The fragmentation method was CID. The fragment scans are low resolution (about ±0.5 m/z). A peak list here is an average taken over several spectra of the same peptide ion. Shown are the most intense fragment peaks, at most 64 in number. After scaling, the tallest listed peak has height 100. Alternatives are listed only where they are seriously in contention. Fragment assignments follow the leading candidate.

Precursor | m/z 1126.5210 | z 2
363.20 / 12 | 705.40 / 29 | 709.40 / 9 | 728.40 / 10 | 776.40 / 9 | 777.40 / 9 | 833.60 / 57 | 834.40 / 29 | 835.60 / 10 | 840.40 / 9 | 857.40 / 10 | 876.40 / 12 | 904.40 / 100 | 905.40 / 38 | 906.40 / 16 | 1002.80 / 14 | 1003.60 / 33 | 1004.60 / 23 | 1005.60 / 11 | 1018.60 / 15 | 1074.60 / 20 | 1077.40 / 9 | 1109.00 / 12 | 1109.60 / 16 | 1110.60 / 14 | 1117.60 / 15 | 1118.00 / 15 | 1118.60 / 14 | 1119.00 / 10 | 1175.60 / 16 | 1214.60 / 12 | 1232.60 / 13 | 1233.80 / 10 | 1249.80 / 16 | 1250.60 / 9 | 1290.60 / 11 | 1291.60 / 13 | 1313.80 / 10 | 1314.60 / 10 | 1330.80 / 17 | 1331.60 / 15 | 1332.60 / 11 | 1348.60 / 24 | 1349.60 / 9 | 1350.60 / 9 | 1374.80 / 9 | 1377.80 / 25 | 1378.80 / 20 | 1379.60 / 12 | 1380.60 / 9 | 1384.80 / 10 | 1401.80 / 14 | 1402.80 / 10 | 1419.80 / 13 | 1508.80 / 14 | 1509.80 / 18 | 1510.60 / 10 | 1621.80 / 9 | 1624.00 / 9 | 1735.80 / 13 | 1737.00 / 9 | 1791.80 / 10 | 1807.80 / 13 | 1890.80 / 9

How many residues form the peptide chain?
The peptide has 22 residues.

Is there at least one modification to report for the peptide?
Negative.

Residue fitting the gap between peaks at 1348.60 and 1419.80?
The spacing comes out at 71.20. That corresponds to alanine (A), residue mass 71.04.

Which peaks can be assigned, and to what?
363.20 is y3; 705.40 is y6; 776.40 is y7; 833.60 is y8; 904.40 is y9; 1003.60 is y10; 1074.60 is y11; 1175.60 is y12; 1290.60 is y13; 1377.80 is y14; 1508.80 is y15; 1621.80 is y16; 1735.80 is y17; 1077.40 is b10; 1249.80 is b12; 1348.60 is b13; 1419.80 is b14; 857.40 is b8-H2O; 1232.60 is b12-NH3; 1330.80 is b13-H2O; 1401.80 is b14-H2O; 1117.60 is precursor-H2O++; 834.40 is y8 isotope; 905.40 is y9 isotope; 1004.60 is y10 isotope; 1349.60 is b13 isotope; 1378.80 is y14 isotope; 1402.80 is b14-H2O isotope; 1737.00 is y17 isotope

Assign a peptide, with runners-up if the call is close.
TTDQANLMSDTAVAGANEVSEK
Estimated probability: 99%

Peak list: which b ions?
b10, b12, b13 and b14.

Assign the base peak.
For m/z 904.40, the assignment is y9: the last 9 residues (AGANEVSEK), charge 1+.

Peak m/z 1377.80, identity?
m/z: 1377.80 | Ion: y14 | Description: the last 14 residues (SDTAVAGANEVSEK), charge 1+

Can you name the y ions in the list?
y3, y6, y7, y8, y9, y10, y11, y12, y13, y14, y15, y16 and y17.